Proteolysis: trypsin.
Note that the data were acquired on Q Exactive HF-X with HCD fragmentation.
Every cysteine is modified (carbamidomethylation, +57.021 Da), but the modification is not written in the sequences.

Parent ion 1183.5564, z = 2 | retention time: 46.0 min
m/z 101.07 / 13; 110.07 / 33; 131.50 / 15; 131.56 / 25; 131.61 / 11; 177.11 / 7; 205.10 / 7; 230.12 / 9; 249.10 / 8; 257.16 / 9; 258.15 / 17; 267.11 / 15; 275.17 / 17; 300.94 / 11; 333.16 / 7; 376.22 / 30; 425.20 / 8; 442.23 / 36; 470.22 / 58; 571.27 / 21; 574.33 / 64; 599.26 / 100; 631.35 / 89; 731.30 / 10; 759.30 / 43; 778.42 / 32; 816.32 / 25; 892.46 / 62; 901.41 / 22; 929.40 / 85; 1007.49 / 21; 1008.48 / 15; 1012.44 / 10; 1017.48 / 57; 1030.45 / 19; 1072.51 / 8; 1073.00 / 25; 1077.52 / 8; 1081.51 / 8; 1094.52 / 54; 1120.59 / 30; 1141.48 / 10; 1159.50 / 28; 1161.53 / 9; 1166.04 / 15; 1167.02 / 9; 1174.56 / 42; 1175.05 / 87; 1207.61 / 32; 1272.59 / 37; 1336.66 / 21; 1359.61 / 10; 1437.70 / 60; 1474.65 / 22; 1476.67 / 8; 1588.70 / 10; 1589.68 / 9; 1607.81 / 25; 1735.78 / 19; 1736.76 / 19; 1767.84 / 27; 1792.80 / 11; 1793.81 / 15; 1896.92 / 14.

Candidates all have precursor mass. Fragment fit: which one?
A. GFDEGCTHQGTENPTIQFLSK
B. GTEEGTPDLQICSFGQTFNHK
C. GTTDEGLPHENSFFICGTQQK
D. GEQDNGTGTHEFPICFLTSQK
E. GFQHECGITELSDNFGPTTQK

Best fit: E

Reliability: 99%
Peak annotations: 275.17 -> y(2), 376.22 -> y(3), 574.33 -> y(5), 631.35 -> y(6), 778.42 -> y(7), 892.46 -> y(8), 1007.49 -> y(9), 1094.52 -> y(10), 1207.61 -> y(11), 1336.66 -> y(12), 1437.70 -> y(13), 1607.81 -> y(15), 1767.84 -> y(16), 1017.48 -> y(18)(2+), 1081.51 -> y(19)(2+), 205.10 -> b(2), 333.16 -> b(3), 470.22 -> b(4), 599.26 -> b(5), 759.30 -> b(6), 816.32 -> b(7), 929.40 -> b(8), 1030.45 -> b(9), 1159.50 -> b(10), 1272.59 -> b(11), 1359.61 -> b(12), 1474.65 -> b(13), 1588.70 -> b(14), 1792.80 -> b(16), 257.16 -> y(2)-H2O, 258.15 -> y(2)-NH3, 1008.48 -> y(18)-H2O(2+), 1073.00 -> y(19)-NH3(2+), 1012.44 -> b(9)-H2O, 1141.48 -> b(10)-H2O, 177.11 -> a(2), 442.23 -> a(4), 571.27 -> a(5), 731.30 -> a(6), 901.41 -> a(8), 1175.05 -> p-NH3(2+), 230.12 -> internal TQ, 249.10 -> internal HE-H2O, 267.11 -> internal HE, 101.07 -> Imm-Q, 110.07 -> Imm-H, 1793.81 -> b(16) M+1